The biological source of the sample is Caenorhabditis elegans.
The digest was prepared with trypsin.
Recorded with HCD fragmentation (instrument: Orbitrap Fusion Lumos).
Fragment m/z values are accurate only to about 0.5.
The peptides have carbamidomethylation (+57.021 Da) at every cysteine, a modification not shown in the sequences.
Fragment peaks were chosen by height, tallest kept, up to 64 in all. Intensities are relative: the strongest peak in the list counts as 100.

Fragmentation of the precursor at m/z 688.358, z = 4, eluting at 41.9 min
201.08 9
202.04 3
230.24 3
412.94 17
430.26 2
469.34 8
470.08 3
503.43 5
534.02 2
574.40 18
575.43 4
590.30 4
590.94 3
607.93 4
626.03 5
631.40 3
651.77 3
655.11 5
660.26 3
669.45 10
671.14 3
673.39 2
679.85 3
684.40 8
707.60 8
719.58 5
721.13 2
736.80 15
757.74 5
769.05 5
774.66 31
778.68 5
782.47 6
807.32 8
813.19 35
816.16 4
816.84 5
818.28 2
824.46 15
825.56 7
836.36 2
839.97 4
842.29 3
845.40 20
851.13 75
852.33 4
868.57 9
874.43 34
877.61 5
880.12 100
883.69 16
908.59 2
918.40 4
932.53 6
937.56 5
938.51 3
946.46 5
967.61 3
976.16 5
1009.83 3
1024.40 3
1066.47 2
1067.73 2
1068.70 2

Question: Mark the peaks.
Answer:
| m/z | ion |
|---|---|
| 503.43 | y4 |
| 574.40 | y5 +A |
| 824.46 | y7 +HL |
| 412.94 | y7++ |
| 937.56 | y8 +I |
| 1066.47 | y9 +E |
| 719.58 | y12++ +EEL |
| 707.60 | y18+++ |
| 736.80 | y19+++ +S |
| 774.66 | y20+++ +N |
| 813.19 | y21+++ +D |
| 851.13 | y22+++ +N |
| 880.12 | y23+++ +S |
| 201.08 | b2 +LS |
| 430.26 | b4 +ND |
| 669.45 | y6-H2O or y17+++ |
| 807.32 | y7-NH3 or y21-NH3+++ |
| 575.43 | y5 13C |
| 825.56 | y7 13C |
| 938.51 | y8 13C |

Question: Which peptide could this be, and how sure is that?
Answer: LSNDNSDLARQVEELEIHLATINR - very strong, 99%

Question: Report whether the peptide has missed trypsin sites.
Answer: After R10; 1 in total.

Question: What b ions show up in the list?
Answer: b2 and b4.